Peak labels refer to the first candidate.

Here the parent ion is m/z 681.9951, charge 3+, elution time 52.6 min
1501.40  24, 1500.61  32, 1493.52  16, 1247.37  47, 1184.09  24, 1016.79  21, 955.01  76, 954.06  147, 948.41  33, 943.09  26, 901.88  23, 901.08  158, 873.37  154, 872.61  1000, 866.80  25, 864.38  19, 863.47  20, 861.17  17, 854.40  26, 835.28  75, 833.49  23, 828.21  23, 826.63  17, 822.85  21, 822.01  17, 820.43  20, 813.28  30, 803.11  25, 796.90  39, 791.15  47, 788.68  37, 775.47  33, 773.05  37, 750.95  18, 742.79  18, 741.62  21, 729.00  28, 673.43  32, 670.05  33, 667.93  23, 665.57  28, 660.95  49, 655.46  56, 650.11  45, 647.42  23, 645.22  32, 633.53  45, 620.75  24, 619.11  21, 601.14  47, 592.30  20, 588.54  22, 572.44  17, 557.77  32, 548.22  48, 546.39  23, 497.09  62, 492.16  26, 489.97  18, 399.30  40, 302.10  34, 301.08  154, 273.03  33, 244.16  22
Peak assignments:
y2 244.16
y7 948.41
y9 1247.37
y14 2+ 872.61
y15 2+ 954.06
b2 301.08
b7 2+ 399.30
b8 2+ 492.16
b10 2+ 592.30
b11 2+ 660.95
b13 2+ 835.28
b14 2+ 901.08
a2 273.03
Interpretation: HYPGRADWLSHYWMPK - high
Formula: C97H130N26O22S
Monoisotopic mass: 2042.9574 Da
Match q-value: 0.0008
From protein: Asparagine synthetase [glutamine-hydrolyzing] (ASNS, P08243)
Protein's organism: Homo sapiens
Stretches of unproven order: P3-D7, Y12-W13, P15-K16

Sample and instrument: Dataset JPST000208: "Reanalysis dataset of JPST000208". The sample was obtained from Homo sapiens. Recorded for this sample: material: cultured cells; health: colorectal cancer; mixed cell lines: SW480 (non-metastatic) and SW620 (metastatic). Enzyme: trypsin. Mass spectrometer: LTQ Orbitrap Velos. Fragment m/z values are accurate only to about 0.5.